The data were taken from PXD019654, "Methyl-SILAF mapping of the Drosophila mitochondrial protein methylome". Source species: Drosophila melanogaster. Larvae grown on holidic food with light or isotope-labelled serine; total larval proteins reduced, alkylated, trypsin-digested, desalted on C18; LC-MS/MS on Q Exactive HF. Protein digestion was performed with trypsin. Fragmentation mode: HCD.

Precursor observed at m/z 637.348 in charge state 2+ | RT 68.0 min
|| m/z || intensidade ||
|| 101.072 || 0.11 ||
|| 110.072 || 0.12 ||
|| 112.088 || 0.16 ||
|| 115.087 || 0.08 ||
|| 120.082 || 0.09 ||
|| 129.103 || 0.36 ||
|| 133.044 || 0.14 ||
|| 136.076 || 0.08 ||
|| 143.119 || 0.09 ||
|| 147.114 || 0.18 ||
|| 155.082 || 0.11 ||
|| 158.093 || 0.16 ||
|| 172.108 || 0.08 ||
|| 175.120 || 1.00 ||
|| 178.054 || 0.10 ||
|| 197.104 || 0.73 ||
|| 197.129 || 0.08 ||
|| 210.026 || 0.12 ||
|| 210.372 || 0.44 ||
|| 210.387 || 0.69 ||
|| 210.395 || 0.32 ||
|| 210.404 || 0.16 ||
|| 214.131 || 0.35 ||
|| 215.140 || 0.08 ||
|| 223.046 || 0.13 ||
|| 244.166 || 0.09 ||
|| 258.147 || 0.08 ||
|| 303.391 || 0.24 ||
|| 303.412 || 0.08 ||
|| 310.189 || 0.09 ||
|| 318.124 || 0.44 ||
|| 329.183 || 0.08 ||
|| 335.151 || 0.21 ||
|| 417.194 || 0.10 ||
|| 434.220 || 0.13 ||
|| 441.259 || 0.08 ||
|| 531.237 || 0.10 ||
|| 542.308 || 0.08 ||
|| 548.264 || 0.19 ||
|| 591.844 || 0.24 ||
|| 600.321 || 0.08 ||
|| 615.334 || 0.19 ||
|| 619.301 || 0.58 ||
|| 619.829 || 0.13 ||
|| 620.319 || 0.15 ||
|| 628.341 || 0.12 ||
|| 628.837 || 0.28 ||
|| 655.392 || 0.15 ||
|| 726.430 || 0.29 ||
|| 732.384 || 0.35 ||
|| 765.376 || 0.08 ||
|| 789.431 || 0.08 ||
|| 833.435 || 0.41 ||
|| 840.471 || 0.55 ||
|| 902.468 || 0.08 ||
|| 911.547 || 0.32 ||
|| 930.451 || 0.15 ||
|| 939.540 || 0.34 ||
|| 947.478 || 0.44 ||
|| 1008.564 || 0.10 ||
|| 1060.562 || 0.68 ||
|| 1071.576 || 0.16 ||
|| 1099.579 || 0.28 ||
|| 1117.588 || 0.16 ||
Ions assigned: 112.088 = immonium R-NH3; 133.044 = immonium C(cam); 158.093 = y(1)-NH3; 175.120 = y(1); 197.104 = b(2)-NH3; 197.129 = TL-H2O internal; 214.131 = b(2); 215.140 = TL internal; 310.189 = b(3)-NH3; 318.124 = y(2)-NH3; 329.183 = LNT internal; 335.151 = y(2); 417.194 = y(3)-NH3; 434.220 = y(3); 441.259 = b(4); 531.237 = y(4)-NH3; 542.308 = b(5); 548.264 = y(4); 600.321 = y(10)-NH3^2; 619.301 = y(5); 628.341 = precursor-H2O^2; 628.837 = precursor-NH3^2; 655.392 = b(6); 726.430 = b(7); 732.384 = y(6); 833.435 = y(7); 840.471 = b(8); 911.547 = a(9); 930.451 = y(8)-NH3; 939.540 = b(9); 947.478 = y(8); 1060.562 = y(9); 1071.576 = a(10); 1099.579 = b(10)
Likeliest peptide: GRLNTLANVC(+57.02)R
Estimated probability: 99%
Also possible: none found
Modified residues: carbamidomethylation on C10; Formula: C51H92N20O16S; Theoretical neutral mass: 1272.6721 Da; Matched intensity: 65%; Bonds covered: 9 of 10; Species: Drosophila melanogaster; Observed mass: 1272.681 Da